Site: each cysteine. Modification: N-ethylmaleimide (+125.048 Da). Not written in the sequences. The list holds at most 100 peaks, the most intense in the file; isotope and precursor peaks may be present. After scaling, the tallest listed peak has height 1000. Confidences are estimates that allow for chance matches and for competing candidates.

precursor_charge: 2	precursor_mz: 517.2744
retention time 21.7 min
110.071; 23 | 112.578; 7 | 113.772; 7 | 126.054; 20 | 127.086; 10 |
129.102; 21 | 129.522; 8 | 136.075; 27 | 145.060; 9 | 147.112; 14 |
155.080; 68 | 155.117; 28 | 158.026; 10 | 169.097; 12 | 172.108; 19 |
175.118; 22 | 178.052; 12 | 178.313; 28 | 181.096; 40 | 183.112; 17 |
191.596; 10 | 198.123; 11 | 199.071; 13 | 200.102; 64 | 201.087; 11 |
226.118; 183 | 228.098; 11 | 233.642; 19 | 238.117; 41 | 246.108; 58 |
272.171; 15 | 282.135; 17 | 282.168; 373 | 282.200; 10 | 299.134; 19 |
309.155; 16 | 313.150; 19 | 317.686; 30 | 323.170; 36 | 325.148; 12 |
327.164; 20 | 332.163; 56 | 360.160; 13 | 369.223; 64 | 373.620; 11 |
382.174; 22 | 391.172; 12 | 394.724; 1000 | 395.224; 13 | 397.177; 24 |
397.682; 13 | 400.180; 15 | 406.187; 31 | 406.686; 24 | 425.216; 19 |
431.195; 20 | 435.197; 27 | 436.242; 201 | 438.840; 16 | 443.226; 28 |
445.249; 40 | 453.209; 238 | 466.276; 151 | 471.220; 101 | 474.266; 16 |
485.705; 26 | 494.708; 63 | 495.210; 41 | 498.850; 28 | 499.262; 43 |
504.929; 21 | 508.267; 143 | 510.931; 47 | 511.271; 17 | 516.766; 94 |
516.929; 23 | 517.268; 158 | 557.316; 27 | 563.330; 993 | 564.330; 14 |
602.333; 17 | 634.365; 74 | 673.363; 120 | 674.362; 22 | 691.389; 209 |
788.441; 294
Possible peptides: {"SGTPGAPPPPR": "99%"}
Molecular formula: C45H72N14O14
Monoisotopic mass: 1032.5352 Da
Error: -1.0 ppm
Backbone bonds with an ion: 9 of 10
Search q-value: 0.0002
Order not fixed by the main ion series: S1-G2
Peaks accounted for: 394.724 -> y8^2+, 563.330 -> y5, 282.168 -> y5^2+, 788.441 -> y8, 453.209 -> b6-18, 691.389 -> y7, 436.242 -> y9-18^2+, 226.118 -> internal PGA, 466.276 -> y4, 508.267 -> parent-18^2+, 471.220 -> b6, 634.365 -> y6, 155.080 -> internal PG, 369.223 -> y3, 246.108 -> b3, 445.249 -> y9^2+, 323.170 -> internal PGAP, 317.686 -> y6^2+, 443.226 -> a6, 175.118 -> y1, 382.174 -> b5-18, 327.164 -> internal TPGA, 313.150 -> internal GTPG, 400.180 -> b5, 272.171 -> y2, 564.330 -> y5 isotope, 395.224 -> y8^2+ isotope, 325.148 -> b4-18, 169.097 -> internal AP, 228.098 -> b3-18, 127.086 -> internal PG-28, 145.060 -> b2

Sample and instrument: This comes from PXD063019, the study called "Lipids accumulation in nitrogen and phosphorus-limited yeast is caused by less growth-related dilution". Species listed for the study: Yarrowia lipolytica and Rhodotorula toruloides. Recorded for this sample: strain: IFO0880; material: cells; method: label-free data-dependent acquisition, Orbitrap Fusion Lumos. The protein sample was treated with trypsin for digestion. How were the ions fragmented? By HCD.